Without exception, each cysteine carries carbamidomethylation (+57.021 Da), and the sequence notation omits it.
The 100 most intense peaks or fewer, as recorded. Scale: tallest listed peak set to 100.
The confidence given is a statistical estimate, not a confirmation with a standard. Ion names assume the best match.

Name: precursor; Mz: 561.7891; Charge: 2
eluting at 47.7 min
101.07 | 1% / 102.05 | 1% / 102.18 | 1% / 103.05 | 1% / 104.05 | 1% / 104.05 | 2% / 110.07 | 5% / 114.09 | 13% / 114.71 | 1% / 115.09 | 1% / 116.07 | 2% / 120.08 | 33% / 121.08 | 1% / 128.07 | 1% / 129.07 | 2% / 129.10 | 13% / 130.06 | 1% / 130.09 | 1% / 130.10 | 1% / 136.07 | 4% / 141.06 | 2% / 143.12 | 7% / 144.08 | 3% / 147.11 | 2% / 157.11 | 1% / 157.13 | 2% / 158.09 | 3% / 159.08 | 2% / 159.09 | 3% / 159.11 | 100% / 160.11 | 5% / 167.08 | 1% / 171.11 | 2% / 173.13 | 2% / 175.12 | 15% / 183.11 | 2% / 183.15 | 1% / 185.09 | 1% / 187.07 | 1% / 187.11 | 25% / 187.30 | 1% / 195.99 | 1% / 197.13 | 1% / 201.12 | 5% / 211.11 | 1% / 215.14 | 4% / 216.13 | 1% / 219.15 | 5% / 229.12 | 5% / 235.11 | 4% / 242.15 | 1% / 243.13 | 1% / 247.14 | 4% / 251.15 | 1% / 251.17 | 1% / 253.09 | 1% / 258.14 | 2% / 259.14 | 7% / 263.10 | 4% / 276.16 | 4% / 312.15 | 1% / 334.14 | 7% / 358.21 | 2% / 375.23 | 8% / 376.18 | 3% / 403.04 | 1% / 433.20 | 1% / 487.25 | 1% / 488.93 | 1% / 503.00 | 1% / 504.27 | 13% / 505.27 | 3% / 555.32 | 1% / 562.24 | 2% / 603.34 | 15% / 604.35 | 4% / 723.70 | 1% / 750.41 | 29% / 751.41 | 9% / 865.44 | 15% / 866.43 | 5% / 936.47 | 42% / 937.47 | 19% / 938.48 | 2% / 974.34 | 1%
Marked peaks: 175.12: y1; 276.16: y2; 375.23: y3; 504.27: y4; 603.34: y5; 750.41: y6; 865.44: y7; 936.47: y8; 187.11: b2; 258.14: b3; 157.11: y1-H2O; 158.09: y1-NH3; 259.14: y2-NH3; 358.21: y3-NH3; 487.25: y4-NH3; 159.11: a2; 143.12: internal-VA-CO; 159.08: internal-AD-CO; 171.11: internal-VA; 173.13: internal-VT-CO; 183.11: internal-VT-H2O; 187.07: internal-AD; 201.12: internal-VT; 211.11: internal-VE-H2O; 219.15: internal-FV-CO; 229.12: internal-VE; 235.11: internal-DF-CO; 247.14: internal-FV; 263.10: internal-DF; 334.14: internal-ADF; 376.18: internal-FVE; 433.20: internal-VADF; 102.05: imm(E); 120.08: imm(F); 121.08: imm(F) M+1; 160.11: a2 M+1; 505.27: y4 M+1; 604.35: y5 M+1; 751.41: y6 M+1; 866.43: y7 M+1; 937.47: y8 M+1; 938.48: y8 M+2
Likeliest peptide: SVADFVEVTR (0.99)
Mass error: -7.2 ppm; Intensity explained: 83%; Bond coverage: 8 of 9; From protein: Large ribosomal subunit protein uL2 (rplB, Q9L0D7); Protein positions: 17-26; Observed mass: 1121.564 Da; Specificity: one end was not made by the enzyme; Order taken from the database: S1-V2

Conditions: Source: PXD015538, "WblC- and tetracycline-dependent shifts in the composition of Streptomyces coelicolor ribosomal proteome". Species of origin: Streptomyces coelicolor A3(2). Sample details: strain: A3(2); material: 70S ribosome fraction; genotype: wild type; treatment: untreated. Digest: trypsin. Spectra were acquired by HCD fragmentation; the instrument was Q Exactive.